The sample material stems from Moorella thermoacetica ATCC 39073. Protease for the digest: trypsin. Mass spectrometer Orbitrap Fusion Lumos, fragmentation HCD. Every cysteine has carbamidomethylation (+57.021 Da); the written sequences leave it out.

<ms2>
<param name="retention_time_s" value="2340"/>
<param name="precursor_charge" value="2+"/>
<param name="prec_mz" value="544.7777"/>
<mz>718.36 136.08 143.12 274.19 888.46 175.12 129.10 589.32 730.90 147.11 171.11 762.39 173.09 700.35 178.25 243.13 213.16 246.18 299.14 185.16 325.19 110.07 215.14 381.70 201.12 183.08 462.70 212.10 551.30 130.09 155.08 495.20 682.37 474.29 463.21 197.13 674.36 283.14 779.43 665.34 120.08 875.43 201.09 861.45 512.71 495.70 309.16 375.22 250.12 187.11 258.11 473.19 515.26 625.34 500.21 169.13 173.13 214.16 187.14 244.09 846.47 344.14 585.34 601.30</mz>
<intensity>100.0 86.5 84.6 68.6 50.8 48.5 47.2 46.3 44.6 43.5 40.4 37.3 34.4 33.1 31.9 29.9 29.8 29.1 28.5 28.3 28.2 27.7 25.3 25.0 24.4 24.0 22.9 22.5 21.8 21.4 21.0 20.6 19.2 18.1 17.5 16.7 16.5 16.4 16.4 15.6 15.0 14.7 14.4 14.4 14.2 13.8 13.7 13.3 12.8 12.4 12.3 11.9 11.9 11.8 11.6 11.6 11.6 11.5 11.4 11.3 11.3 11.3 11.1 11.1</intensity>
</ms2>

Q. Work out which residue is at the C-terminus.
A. K, that is, lysine.

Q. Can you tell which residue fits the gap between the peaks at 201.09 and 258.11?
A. Observed difference: 57.02. Matching residue: glycine (G). Residue mass: 57.02.

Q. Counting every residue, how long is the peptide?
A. 10 residues.

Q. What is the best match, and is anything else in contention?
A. EAGLEDVEVK [99%]

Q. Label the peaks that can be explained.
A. 129.10 [y1-H2O] | 130.09 [y1-NH3] | 147.11 [y1] | 173.09 [a2] | 183.08 [b2-H2O] | 201.09 [b2] | 246.18 [y2] | 258.11 [b3] | 344.14 [internal-EDV] | 375.22 [y3] | 473.19 [internal-EDVE] | 474.29 [y4] | 589.32 [y5] | 700.35 [y6-H2O] | 718.36 [y6] | 888.46 [y8]

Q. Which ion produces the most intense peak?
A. At m/z 718.36: y6, corresponding to the last 6 residues (EDVEVK), charge 1+.